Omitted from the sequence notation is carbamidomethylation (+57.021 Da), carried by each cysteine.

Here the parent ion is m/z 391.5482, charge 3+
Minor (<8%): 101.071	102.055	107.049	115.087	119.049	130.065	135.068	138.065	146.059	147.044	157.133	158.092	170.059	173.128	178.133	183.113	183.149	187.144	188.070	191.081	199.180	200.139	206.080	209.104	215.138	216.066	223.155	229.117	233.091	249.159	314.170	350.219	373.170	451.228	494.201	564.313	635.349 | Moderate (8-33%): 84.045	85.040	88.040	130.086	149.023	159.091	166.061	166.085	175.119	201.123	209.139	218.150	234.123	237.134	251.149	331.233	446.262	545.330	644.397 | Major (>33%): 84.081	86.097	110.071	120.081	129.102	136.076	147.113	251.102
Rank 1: DYIHVVDLAK
Probability correct: 98%
Modified residues: none; Formula: C54H85N13O16; Cleavages seen: 6 of 9; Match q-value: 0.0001; Order taken from the database: D1-H4
Assignments: 86.097 is Imm-L/I, 110.071 is Imm-H, 251.102 is a2, 84.081 is Imm-K-NH3, 129.102 is y1-H2O, 136.076 is Imm-Y, 147.113 is y1, 130.086 is y1-NH3, 251.149 is internal IH, 88.040 is a1, 201.123 is y2-NH3, 218.150 is y2, 644.397 is y6, 331.233 is y3, 446.262 is y4, 237.134 is internal HV, 209.139 is internal HV-CO, 545.330 is y5, 350.219 is internal IHV, 229.117 is internal DL, 451.228 is internal HVVD, 223.155 is internal IH-CO, 314.170 is internal VVD, 200.139 is y2-H2O

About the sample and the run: Organism(s): Phaeocystis antarctica. Digestion protease: trypsin. Acquisition was done on Q Exactive.